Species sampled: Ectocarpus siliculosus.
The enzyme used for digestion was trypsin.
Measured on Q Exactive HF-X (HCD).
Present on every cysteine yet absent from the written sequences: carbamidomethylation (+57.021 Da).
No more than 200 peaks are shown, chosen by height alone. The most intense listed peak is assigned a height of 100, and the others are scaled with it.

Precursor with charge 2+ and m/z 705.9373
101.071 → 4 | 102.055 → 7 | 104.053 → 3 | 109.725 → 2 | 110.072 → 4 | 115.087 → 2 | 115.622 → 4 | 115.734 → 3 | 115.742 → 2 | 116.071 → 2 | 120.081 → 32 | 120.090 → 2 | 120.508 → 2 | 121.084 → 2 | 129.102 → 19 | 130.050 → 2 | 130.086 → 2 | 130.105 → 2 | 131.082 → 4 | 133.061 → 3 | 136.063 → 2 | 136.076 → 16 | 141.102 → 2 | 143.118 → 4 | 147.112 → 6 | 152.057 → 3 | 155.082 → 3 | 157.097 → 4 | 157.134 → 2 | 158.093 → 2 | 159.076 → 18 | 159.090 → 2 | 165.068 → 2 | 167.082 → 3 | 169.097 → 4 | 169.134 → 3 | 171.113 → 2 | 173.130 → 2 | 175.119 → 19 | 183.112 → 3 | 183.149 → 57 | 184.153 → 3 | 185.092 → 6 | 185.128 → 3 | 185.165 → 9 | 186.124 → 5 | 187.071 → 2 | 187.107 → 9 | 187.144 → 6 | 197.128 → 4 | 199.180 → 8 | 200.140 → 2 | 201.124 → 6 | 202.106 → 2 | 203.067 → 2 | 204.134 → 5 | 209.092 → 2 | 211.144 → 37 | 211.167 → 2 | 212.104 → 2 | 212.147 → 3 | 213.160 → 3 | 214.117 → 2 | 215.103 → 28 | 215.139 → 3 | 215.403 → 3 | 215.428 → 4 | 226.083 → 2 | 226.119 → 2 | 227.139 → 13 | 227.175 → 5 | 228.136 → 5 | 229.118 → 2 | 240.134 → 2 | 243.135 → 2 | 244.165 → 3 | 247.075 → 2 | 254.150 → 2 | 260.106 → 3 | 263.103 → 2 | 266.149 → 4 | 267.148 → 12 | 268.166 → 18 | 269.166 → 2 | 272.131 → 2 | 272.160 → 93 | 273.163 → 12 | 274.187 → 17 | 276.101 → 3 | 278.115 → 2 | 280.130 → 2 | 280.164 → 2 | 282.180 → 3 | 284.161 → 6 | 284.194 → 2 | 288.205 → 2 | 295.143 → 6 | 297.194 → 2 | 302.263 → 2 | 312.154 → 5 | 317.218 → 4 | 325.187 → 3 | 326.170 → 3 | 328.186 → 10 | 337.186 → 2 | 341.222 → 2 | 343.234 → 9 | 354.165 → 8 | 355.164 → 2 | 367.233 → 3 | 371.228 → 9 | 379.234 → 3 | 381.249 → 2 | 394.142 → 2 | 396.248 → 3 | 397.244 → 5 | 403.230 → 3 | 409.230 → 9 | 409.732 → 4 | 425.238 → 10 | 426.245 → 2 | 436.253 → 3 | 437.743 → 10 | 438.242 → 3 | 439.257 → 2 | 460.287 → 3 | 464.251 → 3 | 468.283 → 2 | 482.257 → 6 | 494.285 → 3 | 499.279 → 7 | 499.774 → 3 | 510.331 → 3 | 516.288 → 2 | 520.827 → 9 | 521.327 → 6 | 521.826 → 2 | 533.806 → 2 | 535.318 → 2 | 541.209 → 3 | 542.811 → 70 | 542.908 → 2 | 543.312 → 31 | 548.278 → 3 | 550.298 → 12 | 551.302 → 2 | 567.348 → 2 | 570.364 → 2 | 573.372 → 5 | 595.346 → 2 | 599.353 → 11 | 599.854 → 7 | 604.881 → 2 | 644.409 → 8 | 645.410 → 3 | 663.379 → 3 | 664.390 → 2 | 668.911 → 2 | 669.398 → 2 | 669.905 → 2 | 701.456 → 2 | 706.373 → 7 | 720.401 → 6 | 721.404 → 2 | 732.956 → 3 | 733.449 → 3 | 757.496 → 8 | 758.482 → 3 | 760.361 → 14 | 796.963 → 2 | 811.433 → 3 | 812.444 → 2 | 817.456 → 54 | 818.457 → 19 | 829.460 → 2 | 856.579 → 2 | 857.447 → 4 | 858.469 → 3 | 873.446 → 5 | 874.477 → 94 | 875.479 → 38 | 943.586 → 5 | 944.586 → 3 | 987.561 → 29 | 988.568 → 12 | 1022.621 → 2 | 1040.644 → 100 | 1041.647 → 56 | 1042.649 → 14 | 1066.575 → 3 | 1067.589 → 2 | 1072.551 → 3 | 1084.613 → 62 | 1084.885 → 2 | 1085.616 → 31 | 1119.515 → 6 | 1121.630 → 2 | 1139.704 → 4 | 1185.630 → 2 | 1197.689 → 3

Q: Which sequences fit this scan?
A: SALVPSVLALTLAR
How sure: 0.99

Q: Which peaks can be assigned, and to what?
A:
a2	131.082
y1-NH3	158.093
b2	159.076
y1	175.119
a3	244.165
b3-H2O	254.150
int. VPS-H2O	266.149
b3	272.160
b3 13C	273.163
int. VPS	284.161
int. ALV	284.194
a4	343.234
b4	371.228
int. ALVP	381.249
int. LVPS	397.244
y4	460.287
b5	468.283
y10 2+	520.827
y10 2+ 13C	521.327
y10 2+ 13C2	521.826
y11 2+	570.364
y5	573.372
y6	644.409
y6 13C	645.410
y7	757.496
y9	943.586
y9 13C	944.586
y10	1040.644
y10 13C	1041.647
y10 13C2	1042.649
y11	1139.704
Apparently also in the isolation window: VDLPLGPGLFEVR (2+), giving b2 215.103, y2 274.187, b3 328.186, y3 403.230, b4 425.238, y4 550.298, b6 595.346, y5 663.379, y6 720.401, y7 817.456, y8 874.477, y9 987.561, y10 1084.613